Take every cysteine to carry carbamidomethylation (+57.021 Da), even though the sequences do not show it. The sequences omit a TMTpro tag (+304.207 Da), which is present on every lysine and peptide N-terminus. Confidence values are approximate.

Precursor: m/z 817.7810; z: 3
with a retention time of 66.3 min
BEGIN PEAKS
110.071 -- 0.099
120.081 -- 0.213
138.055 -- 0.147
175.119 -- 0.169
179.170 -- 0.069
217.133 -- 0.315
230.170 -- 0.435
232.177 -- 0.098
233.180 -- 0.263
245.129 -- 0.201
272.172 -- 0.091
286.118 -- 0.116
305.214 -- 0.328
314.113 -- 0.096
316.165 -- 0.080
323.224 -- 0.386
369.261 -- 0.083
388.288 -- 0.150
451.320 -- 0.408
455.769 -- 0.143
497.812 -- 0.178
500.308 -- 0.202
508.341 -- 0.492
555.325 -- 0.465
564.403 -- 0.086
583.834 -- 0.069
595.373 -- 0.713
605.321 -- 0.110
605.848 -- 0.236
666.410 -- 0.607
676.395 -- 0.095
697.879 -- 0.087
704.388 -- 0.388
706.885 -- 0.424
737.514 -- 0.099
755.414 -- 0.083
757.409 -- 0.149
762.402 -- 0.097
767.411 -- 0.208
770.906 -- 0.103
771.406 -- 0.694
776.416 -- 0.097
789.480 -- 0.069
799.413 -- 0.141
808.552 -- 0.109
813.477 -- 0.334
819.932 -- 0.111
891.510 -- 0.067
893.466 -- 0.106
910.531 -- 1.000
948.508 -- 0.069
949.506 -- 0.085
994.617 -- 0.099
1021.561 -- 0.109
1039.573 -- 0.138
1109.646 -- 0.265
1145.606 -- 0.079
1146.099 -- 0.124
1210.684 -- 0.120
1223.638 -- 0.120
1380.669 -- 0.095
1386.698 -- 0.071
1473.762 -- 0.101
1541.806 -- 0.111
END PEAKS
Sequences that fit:
#1 KAADDTW(+15.99)EPFASGK	0.90
Chemical formula: C92[13C]21H174N20[15N]6O33
Monoisotopic mass: 2450.3263 Da
Mass error: -2.1 ppm
Matched intensity: 65%
Bond coverage: 12 of 13
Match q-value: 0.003
From protein: Transthyretin (TTR, P02766)
Observed mass: 2450.321 Da
Order not shown by the fragments: A3-D4
Marked peaks:
imm. F: 120.081
int PF-CO: 217.133
int PF: 245.129
cleaved tag: 305.214
int PFA: 316.165
b1²⁺: 369.261
y1: 451.320
y6²⁺: 455.769
b4²⁺: 497.812
y2: 508.341
b5²⁺: 555.325
y3: 595.373
b6²⁺: 605.848
y4: 666.410
b7-H2O²⁺: 697.879
b7²⁺: 706.885
b1: 737.514
b8-H2O²⁺: 762.402
b8²⁺: 771.406
b2: 808.552
y5: 813.477
b9²⁺: 819.932
b10²⁺: 893.466
y6: 910.531
b4: 994.617
y7-H2O: 1021.561
y7: 1039.573
b5: 1109.646
b6: 1210.684
y8-H2O: 1223.638
b8: 1541.806

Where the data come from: Derived from Homo sapiens. Peptides were generated by digestion with trypsin. Which instrument and fragmentation? Orbitrap Exploris 480 and HCD.